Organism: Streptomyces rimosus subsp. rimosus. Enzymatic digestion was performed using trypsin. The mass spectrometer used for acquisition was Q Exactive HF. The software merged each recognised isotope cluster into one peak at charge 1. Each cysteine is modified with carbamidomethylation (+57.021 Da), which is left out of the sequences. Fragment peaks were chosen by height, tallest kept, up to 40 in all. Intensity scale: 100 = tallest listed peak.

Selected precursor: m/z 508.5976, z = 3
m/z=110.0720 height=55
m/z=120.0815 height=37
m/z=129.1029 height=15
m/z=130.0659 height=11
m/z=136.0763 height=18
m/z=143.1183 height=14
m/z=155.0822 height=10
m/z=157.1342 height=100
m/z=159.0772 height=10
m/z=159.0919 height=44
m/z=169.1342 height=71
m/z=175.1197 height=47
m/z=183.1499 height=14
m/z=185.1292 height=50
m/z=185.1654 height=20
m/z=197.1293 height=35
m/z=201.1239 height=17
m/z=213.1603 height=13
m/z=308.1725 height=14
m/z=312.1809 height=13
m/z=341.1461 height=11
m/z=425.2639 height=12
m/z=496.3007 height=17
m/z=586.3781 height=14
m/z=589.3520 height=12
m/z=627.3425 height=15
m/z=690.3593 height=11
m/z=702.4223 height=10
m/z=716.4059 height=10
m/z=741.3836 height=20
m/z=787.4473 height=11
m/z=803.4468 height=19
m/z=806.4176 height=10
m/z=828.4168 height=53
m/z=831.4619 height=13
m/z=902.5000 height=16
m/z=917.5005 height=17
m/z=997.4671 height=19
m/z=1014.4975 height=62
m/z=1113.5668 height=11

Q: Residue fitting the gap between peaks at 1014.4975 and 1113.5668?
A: Measured gap 99.0693 versus residue mass 99.0684: a match to valine (V).

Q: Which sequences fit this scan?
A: ALEPVWSNMALHR
Estimated confidence: 0.99

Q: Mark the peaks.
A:
- y1, 175.1197
- y2, 312.1809
- y3, 425.2639
- y4, 496.3007
- y5, 627.3425
- y6, 741.3836
- y7, 828.4168
- y8, 1014.4975
- y9, 1113.5668
- b2, 185.1292
- y8-NH3, 997.4671
- a2, 157.1342
- PV-CO internal, 169.1342
- PV internal, 197.1293
- imm. H, 110.0720
- imm. W, 159.0919

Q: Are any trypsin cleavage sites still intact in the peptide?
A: It has none.